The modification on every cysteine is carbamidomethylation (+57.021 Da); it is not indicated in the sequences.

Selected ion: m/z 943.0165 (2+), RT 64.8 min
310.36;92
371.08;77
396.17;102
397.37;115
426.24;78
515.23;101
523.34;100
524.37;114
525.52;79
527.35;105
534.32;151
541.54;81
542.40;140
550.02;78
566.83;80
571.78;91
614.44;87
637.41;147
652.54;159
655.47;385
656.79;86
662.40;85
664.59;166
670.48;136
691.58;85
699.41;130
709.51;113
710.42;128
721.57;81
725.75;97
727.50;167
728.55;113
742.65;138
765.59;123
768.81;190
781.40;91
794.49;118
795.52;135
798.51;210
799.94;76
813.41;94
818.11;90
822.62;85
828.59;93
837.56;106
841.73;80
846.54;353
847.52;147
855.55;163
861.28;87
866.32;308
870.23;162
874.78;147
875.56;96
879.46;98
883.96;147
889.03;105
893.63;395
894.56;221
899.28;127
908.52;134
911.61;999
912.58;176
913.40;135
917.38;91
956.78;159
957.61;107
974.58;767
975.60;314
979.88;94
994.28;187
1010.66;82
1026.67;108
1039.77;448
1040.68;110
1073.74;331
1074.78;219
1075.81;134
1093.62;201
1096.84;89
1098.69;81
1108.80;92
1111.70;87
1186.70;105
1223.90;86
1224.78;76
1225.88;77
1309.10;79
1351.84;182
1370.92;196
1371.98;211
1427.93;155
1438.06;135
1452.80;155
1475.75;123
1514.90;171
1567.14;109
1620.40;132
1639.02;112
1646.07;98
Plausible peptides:
* LQESGPSLVKPSQTLSLT (firm)
Elemental formula: C82H141N21O29
Monoisotopic mass: 1884.0204 Da
Precursor error: -1.0 ppm
Intensity explained: 41%
Backbone bonds with an ion: 11 of 17
Peptide ends: one end was not made by the enzyme
Peak annotations: 515.23 b5 | 534.32 y5 | 662.40 y6 | 699.41 b7 | 794.49 b8-H2O | 795.52 b8-NH3 | 822.62 y16++ | 828.59 y8-H2O | 846.54 y8 | 847.52 y8 M+1 | 893.63 b9-H2O | 911.61 b9 | 912.58 b9 M+1 | 974.58 y9 | 975.60 y9 M+1 | 1039.77 b10 | 1040.68 b10 M+1 | 1073.74 y10 | 1074.78 y10 M+1 | 1186.70 y11 | 1223.90 b12 | 1224.78 b12 M+1 | 1351.84 b13 | 1370.92 y13 | 1427.93 y14 | 1452.80 b14 | 1514.90 y15

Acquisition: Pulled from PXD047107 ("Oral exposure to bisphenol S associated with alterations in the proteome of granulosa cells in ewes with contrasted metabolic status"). Source organism: Ovis aries. The study examines how chronic oral bisphenol S exposure (0 or 50 µg/kg/day) affects the granulosa cell proteome of ewes on restricted or well-fed diets, in a 2x2 design with 4 pooled biological replicates per group. Experimental condition: strain: Ile-de-France; material: granulosa cells from preovulatory follicles; fraction: gel band 4. Digestion: trypsin. The mass spectrometer was LTQ Orbitrap Velos. MS2 resolution: low (0.5 m/z tolerance).